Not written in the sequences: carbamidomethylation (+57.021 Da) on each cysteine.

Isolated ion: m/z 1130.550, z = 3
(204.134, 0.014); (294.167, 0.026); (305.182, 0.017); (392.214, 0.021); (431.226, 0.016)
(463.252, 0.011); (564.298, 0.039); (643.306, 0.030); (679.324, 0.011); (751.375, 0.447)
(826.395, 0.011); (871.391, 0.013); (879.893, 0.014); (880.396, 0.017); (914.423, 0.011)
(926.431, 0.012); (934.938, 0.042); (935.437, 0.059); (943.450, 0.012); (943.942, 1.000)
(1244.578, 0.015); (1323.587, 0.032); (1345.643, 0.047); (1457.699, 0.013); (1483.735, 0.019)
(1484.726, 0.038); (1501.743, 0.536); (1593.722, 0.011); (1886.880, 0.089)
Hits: {"DLGTLSGIGTLDGFRHRHPDEAAFFDTASTGK": "90%"}
Modifications: none
Monoisotopic mass: 3388.6436 Da
Intensity explained: 53%
Protein match: Fibrinogen alpha chain (FGA, P02671)
Residues: 496-527
Species: Homo sapiens
Neutral mass: 3388.628 Da
Order taken from the database: D1-R15, H16-R17, H18-D20, E21-F24, G31-K32
Identified fragments:
204.134: y2
294.167: RH internal
305.182: y3
392.214: y4
431.226: HRH internal
463.252: y5
564.298: y6
679.324: y7
826.395: y8
934.938: y17-H2O(2+)
935.437: y17-NH3(2+)
943.942: y17(2+)
1244.578: y12
1593.722: y15
1886.880: y17

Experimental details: Material from Homo sapiens was analysed. Conditions of this sample: material: blood plasma; clinical group: obesity; extract: undepleted plasma digest. For these spectra the fragmentation method was HCD.